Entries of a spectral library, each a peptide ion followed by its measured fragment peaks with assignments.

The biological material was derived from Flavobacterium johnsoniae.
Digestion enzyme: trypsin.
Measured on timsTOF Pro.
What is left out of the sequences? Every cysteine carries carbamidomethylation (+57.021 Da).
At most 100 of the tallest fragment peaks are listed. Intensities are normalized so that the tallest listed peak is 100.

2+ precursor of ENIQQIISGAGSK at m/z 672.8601
226.078 = 15% <b2-H2O>, 239.113 = 10%, 240.096 = 7%, 242.147 = 13%, 244.093 = 14% <b2>, 252.096 = 14%, 257.126 = 13% <internal QQ>, 311.168 = 27%, 312.154 = 15%, 316.147 = 10%
319.110 = 7%, 329.185 = 11% <a3>, 339.164 = 32% <b3-H2O>, 341.166 = 8%, 353.183 = 11%, 357.174 = 24% <b3>, 362.200 = 11% <y4>, 370.209 = 7% <internal IQQ>, 371.728 = 6%, 419.224 = 15% <y5>
426.709 = 7%, 450.199 = 11%, 455.229 = 8%, 467.217 = 9% <b4-H2O>, 467.268 = 7%, 471.216 = 9%, 472.179 = 10%, 474.232 = 10%, 485.239 = 12% <b4>, 485.769 = 23% <y10-H2O++>
488.294 = 8%, 502.260 = 11%, 506.241 = 17%, 506.253 = 22% <y6>, 510.283 = 11%, 525.298 = 10%, 528.274 = 10%, 535.784 = 13%, 543.748 = 17%, 551.321 = 20% <y11++>
551.776 = 8%, 561.232 = 19%, 570.330 = 7%, 578.255 = 23%, 579.808 = 10%, 580.266 = 8%, 589.315 = 11%, 595.272 = 26% <b5-H2O>, 600.321 = 15%, 601.328 = 16% <y7-H2O>
613.293 = 29% <b5>, 619.342 = 68% <y7>, 640.247 = 7%, 647.326 = 45%, 648.749 = 8%, 653.003 = 13%, 661.333 = 11%, 662.331 = 12%, 664.346 = 7% <precursor-NH3++>, 665.297 = 8%
665.326 = 7%, 666.310 = 7%, 667.672 = 12%, 674.782 = 12%, 680.379 = 7%, 683.398 = 8%, 691.336 = 9%, 693.231 = 7%, 694.416 = 8%, 709.359 = 6% <b6-NH3>
722.366 = 10%, 732.419 = 40% <y8>, 733.434 = 26%, 765.859 = 11%, 781.352 = 13%, 782.380 = 9%, 798.416 = 8%, 821.454 = 13% <b7-H2O>, 835.381 = 10%, 842.472 = 7% <y9-H2O>
843.447 = 22% <y9-NH3>, 843.478 = 11%, 852.401 = 8%, 860.483 = 100% <y9>, 865.926 = 9%, 895.446 = 12%, 895.933 = 13%, 912.442 = 8%, 915.947 = 10%, 922.505 = 7%
937.959 = 7%, 945.467 = 9%, 971.518 = 7% <y10-NH3>, 972.512 = 12%, 978.500 = 8%, 988.541 = 68% <y10>, 1010.478 = 6%, 1056.515 = 8%, 1066.576 = 7%, 1286.598 = 9%
Certainty: very strong

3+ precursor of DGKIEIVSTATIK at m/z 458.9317
224.107 = 6%, 238.172 = 2%, 244.140 = 8%, 255.145 = 10%, 260.122 = 5% <internal STA>, 260.196 = 5% <y2>, 279.668 = 5%, 283.137 = 5% <b3-H2O>, 302.696 = 8%, 305.156 = 8%
315.167 = 6%, 315.184 = 4%, 323.171 = 5%, 332.708 = 8%, 333.610 = 11%, 341.251 = 4%, 342.223 = 5%, 352.163 = 4%, 361.236 = 7%, 362.248 = 9%
372.155 = 6%, 389.231 = 3%, 396.226 = 16% <b4-H2O>, 399.222 = 4%, 400.213 = 9%, 401.253 = 6%, 408.204 = 5%, 412.174 = 3%, 414.231 = 6% <b4>, 414.244 = 9%
416.232 = 3%, 428.248 = 4% <internal GKIE>, 430.256 = 2%, 432.255 = 6%, 432.287 = 25% <y4>, 436.198 = 9%, 438.308 = 7%, 442.232 = 12%, 444.572 = 2%, 455.287 = 5% <internal IEIV>
456.250 = 5%, 469.287 = 7%, 489.299 = 8%, 508.261 = 7%, 511.250 = 6%, 513.318 = 6%, 514.312 = 5%, 515.278 = 6% <a5>, 515.314 = 8% <y5-H2O>, 525.269 = 6% <b5-H2O>
526.267 = 7%, 527.067 = 1%, 527.281 = 6%, 533.316 = 1%, 533.336 = 11% <y5>, 537.313 = 6%, 541.319 = 14%, 543.275 = 62% <b5>, 544.295 = 4%, 553.268 = 5%
553.917 = 4%, 555.311 = 1%, 567.322 = 9%, 593.323 = 5%, 598.422 = 7%, 604.358 = 7%, 610.349 = 4%, 611.351 = 6%, 612.342 = 4%, 620.361 = 100% <y6>
628.359 = 9%, 628.381 = 10%, 630.343 = 9%, 630.366 = 9%, 638.346 = 11% <b6-H2O>, 643.352 = 8%, 656.360 = 74% <b6>, 659.359 = 4%, 688.233 = 5%, 701.406 = 3% <y7-H2O>
702.375 = 4%, 719.435 = 28% <y7>, 755.430 = 3% <b7>, 765.368 = 3%, 796.502 = 5%, 814.496 = 3% <y8-H2O>, 835.523 = 4%, 929.342 = 2%, 979.511 = 2%
Certainty: very strong

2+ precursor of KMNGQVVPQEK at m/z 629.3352
225.103 = 2%, 351.150 = 1%, 363.189 = 1%, 373.112 = 2%, 404.212 = 2% <y3>, 421.232 = 2%, 422.243 = 2%, 443.145 = 1%, 474.260 = 1%, 479.769 = 2%
487.158 = 1%, 501.264 = 21% <y4>, 501.323 = 1%, 513.214 = 3%, 531.289 = 6%, 541.259 = 1% <b5-H2O>, 556.293 = 2%, 559.259 = 2% <b5>, 560.151 = 1%, 600.333 = 2% <y5>
621.289 = 3%, 626.542 = 1%, 658.336 = 2% <b6>, 682.417 = 2%, 684.379 = 2%, 738.362 = 2%, 740.380 = 3% <b7-NH3>, 757.400 = 6% <b7>, 757.534 = 1%, 758.405 = 7%
827.468 = 1% <y7>, 855.321 = 2%, 871.480 = 1%, 884.402 = 1%, 998.529 = 5% <y9>, 1095.565 = 1%, 1095.607 = 1%, 1097.576 = 2%, 1111.557 = 4% <b10>, 1241.629 = 10%
1257.663 = 100% <precursor>
Certainty: very strong